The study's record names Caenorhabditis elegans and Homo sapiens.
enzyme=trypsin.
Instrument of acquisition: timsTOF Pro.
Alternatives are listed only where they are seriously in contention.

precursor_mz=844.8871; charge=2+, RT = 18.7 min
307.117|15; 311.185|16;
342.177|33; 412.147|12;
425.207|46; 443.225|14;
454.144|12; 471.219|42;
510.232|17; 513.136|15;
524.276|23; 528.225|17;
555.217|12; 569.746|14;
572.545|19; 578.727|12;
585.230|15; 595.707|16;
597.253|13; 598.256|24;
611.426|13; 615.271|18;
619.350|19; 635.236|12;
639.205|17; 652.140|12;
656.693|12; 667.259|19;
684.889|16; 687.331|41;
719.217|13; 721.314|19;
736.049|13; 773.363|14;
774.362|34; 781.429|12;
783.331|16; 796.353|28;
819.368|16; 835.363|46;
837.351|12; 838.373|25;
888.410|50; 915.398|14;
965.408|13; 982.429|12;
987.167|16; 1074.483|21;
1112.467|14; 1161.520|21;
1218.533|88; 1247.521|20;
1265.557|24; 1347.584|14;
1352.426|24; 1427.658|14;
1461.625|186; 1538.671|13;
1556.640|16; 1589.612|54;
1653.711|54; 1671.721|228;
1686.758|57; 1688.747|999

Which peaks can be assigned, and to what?
425.207 y3 +DYK | 524.276 y4 +V | 687.331 y5 +Y | 774.362 y6 +S | 888.410 y7 +N | 1074.483 y8 +W | 1161.520 y9 +S | 1218.533 y10 +G | 1347.584 y11 +E | 1461.625 y12 +N | 342.177 b3 +VQN | 471.219 b4 +E | 615.271 b6 +GS | 915.398 b8 +WN | 510.232 b5-H2O | 597.253 b6-H2O | 598.256 b6-NH3 | 783.331 b7-H2O | 1247.521 b11-NH3 | 443.225 a4 | 1688.747 precursor

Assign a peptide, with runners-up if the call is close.
* VQNEGSWNSYVDYK (0.99)